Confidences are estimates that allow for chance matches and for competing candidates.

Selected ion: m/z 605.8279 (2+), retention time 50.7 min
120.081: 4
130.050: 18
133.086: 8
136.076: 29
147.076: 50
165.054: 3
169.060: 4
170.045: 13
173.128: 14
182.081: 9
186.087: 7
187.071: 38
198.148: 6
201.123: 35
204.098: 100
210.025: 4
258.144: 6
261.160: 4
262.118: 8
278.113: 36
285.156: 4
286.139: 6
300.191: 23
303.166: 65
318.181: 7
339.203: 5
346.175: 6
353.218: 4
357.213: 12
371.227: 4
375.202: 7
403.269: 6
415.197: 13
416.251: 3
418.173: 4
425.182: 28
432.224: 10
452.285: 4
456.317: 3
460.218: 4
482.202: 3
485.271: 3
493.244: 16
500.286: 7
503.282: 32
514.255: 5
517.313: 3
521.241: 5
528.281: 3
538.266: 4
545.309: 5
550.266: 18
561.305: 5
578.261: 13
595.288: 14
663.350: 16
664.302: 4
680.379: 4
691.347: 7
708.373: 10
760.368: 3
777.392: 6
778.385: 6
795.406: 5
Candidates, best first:
* YNFLGISIVGQ (secure, 99%)
Mods: none
Elemental formula: C57H87N13O16
Intensity explained: 76%
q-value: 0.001
Peak identities: y1 at 147.076 | y2 at 204.098 | y3 at 303.166 | y4 at 416.251 | y5 at 503.282 | b2 at 278.113 | b3 at 425.182 | b4 at 538.266 | b5 at 595.288 | b6 at 708.373 | b7 at 795.406 | y1-NH3 at 130.050 | y2-H2O at 186.087 | y2-NH3 at 187.071 | y3-H2O at 285.156 | y3-NH3 at 286.139 | y5-H2O at 485.271 | b4-NH3 at 521.241 | b5-NH3 at 578.261 | b6-NH3 at 691.347 | b7-H2O at 777.392 | a6 at 680.379 | int(IS-CO) at 173.128 | int(IS) at 201.123 | int(GIS) at 258.144 | int(FL) at 261.160 | int(NF) at 262.118 | int(SIV) at 300.191 | int(FLG) at 318.181 | int(SIVG) at 357.213 | int(LGIS) at 371.227 | int(NFL) at 375.202 | int(NFLG) at 432.224 | imm. F at 120.081 | imm. Y at 136.076

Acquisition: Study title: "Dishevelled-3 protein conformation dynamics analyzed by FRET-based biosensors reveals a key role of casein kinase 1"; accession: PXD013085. The material is from Homo sapiens. Recorded for this sample: strain: HEK293; material: immunoprecipitated FLAG-DVL3 gel band from cells; genotype: FLAG-DVL3 overexpression; extract: in-gel trypsin/chymotrypsin digest, unenriched; method: nanoLC-MS/MS DDA HCD, 65 min gradient. Enzymatic digestion was performed using trypsin. The experiment used HCD for fragmentation.